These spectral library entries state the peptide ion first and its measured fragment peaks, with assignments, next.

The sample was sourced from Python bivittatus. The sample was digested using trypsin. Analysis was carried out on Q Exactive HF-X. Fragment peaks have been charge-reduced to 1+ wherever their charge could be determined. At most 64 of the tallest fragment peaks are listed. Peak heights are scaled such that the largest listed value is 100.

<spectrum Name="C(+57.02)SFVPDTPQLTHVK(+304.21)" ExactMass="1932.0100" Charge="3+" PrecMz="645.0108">
<mz>110.072 111.056 115.087 120.081 136.076 139.050 157.061 175.054 175.119 198.124 203.049 207.113 213.087 219.149 220.075 226.119 230.059 230.170 233.180 235.108 248.070 286.119 305.214 314.135 323.225 339.203 349.133 359.117 367.143 377.128 388.289 395.139 422.240 440.250 451.320 466.212 539.247 550.389 577.311 624.335 652.331 676.378 687.448 735.368 788.496 872.427 890.437 901.580 966.555 970.568 989.506 1012.612 1029.640 1071.614 1108.678 1126.691 1209.728 1227.739 1278.682 1284.699 1288.750 1342.766 1421.807 1439.818</mz>
<intensity>21 5 4 58 4 13 17 7 5 4 4 4 18 13 25 24 32 9 4 6 50 8 9 17 12 13 6 4 9 100 7 98 6 6 67 9 8 42 6 5 5 6 49 6 42 6 7 20 4 4 7 6 5 4 5 66 8 28 8 15 5 7 10 52</intensity>
<assignment>"immonium H" "" "" "immonium F" "" "" "" "" "" "int. PQ-CO" "" "int. SF-CO" "int. PD" "" "a2" "int. PQ" "b2-H2O" "" "" "int. SF" "b2" "" "tag ion" "int. PDT" "" "int. PQL" "" "" "a3" "b3-H2O" "" "b3" "" "int. TPQL" "y1" "" "int. PDTPQ" "y2" "int. PQLTH" "" "int. PDTPQL" "int. PQLTHV" "y3" "" "y4" "" "" "y5" "" "" "" "y6-NH3" "y6" "" "y7-H2O" "y7" "y8-H2O" "y8" "" "" "" "y9" "y10-H2O" "y10"</assignment>
</spectrum>
P(correct): 0.99

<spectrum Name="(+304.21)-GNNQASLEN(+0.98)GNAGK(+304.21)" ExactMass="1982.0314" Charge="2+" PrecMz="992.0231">
<mz>230.170 232.177 233.180 305.214 362.236 388.288 451.320 476.279 508.341 579.378 590.322 607.349 690.384 693.421 718.380 733.416 750.443 761.422 772.393 789.417 819.464 847.459 848.449 858.439 865.469 876.449 961.539 971.520 976.501 989.533 994.512 1073.467 1077.481 1090.582 1101.551 1107.598 1118.575 1136.586 1194.629 1216.577 1233.603 1265.665 1290.625 1376.693 1393.726 1404.668 1475.704 1507.772 1532.724 1550.739 1678.829 1735.849 1750.867 1753.877 1790.881 1792.875 1804.880 1809.897 1821.901 1826.918 1937.021 1947.992 1965.014 1983.037</mz>
<intensity>13 2 5 7 5 3 10 6 17 9 8 2 4 5 19 2 52 3 2 19 2 2 4 3 29 16 3 6 2 11 12 1 3 3 3 7 24 3 12 5 37 9 3 2 2 5 5 2 3 1 2 2 2 3 2 2 8 17 24 47 3 3 28 100</intensity>
<assignment>"" "" "" "tag ion" "b1" "" "y1" "b2" "y2" "y3" "b3" "" "a4" "y4" "b4" "y5-NH3" "y5" "a5" "b5-NH3" "b5" "" "" "y6-NH3" "b6-H2O" "y6" "b6" "a7" "b7-H2O" "y7-H2O" "b7" "y7" "" "" "a8" "b8-NH3" "y8" "b8" "" "y9" "b9-NH3" "b9" "y10" "b10" "y11-NH3" "y11" "b11" "b12" "y12" "b13" "" "" "" "" "" "" "" "" "" "" "" "" "" "" "prec"</assignment>
</spectrum>
P(correct): 0.99